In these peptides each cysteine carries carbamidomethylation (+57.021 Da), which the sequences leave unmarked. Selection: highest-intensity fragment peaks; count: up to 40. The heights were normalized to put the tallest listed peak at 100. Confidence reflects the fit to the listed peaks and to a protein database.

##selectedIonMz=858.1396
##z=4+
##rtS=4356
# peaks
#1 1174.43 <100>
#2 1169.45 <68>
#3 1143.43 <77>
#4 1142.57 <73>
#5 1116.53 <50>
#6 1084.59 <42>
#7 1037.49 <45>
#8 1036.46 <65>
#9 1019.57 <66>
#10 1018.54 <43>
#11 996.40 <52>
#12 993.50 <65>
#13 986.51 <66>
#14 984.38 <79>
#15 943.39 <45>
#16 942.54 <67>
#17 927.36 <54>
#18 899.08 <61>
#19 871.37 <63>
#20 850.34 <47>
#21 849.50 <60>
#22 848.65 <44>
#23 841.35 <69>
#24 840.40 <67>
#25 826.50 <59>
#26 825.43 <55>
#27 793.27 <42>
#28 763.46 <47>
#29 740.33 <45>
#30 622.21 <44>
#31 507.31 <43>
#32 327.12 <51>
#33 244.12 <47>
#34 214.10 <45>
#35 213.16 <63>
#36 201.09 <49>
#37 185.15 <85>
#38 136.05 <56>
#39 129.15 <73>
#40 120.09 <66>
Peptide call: LVSLSEQNLVDCSTSFGNHGCQGGLM[Oxidation]DNAFR
ID confidence: 0.90
Alternative assignments: none
PTMs: oxidation on M26; Chemical formula: C141H221N43O51S3; Precursor error: +3.2 ppm; Explained intensity: 38%; Protein match: Cathepsin L (A0A913XHW7); Observed mass: 3428.529 Da
Annotated peaks: 120.09: Imm-F | 185.15: a2+ | 213.16: b2+ | 507.31: y4+ | 622.21: y5+ | 825.43: y15++ | 871.37: b8+ | 899.08: y16++ | 942.54: y17++ | 984.38: b9+ | 996.40: y9+ | 1036.46: y19++ | 1116.53: y20++ | 1174.43: y21++

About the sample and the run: Origin (species): Exaiptasia diaphana. Experimental condition: material: host tissue fraction (symbionts removed). Proteins were cut into peptides with trypsin. Mass spectrometer Orbitrap Fusion Lumos, fragmentation HCD. Fragments were measured at unit resolution, so match them within 0.5 m/z.